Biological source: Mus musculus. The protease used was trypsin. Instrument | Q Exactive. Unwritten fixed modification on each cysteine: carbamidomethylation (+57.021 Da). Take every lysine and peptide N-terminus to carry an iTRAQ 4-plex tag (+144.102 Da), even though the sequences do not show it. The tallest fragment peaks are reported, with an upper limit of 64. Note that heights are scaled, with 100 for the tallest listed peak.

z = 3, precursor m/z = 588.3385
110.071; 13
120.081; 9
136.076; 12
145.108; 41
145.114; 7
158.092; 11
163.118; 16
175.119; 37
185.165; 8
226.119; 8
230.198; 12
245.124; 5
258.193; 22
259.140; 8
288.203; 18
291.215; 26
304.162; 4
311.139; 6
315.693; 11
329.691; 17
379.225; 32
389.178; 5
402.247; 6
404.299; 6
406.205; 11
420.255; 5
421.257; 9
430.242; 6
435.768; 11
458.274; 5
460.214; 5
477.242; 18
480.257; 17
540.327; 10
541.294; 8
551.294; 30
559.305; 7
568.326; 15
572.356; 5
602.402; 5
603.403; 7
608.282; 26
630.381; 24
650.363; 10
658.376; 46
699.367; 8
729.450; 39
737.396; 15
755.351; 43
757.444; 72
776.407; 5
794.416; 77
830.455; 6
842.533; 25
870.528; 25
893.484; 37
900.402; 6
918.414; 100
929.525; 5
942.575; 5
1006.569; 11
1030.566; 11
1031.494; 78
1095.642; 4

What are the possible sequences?
RGGGSVVIVGSVAGFTR
How sure: 0.99

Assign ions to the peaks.
y1 (175.119), y4 (480.257), y5 (551.294), y6 (650.363), y7 (737.396), y8 (794.416), y9 (893.484), y10 (1006.569), b5 (559.305), b6 (658.376), b6 2+ (329.691), b7 (757.444), b7 2+ (379.225), b8 (870.528), b8 2+ (435.768), y1-NH3 (158.092), y2-NH3 (259.140), y3-NH3 (406.205), y8-H2O (776.407), b5-H2O (541.294), b11-H2O (1095.642), a6 (630.381), a7 (729.450), a8 (842.533), Imm-F (120.081), cleaved tag (145.108)

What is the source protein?
Dehydrogenase/reductase SDR family member 4 (Dhrs4, Q99LB2), residues 160 to 176.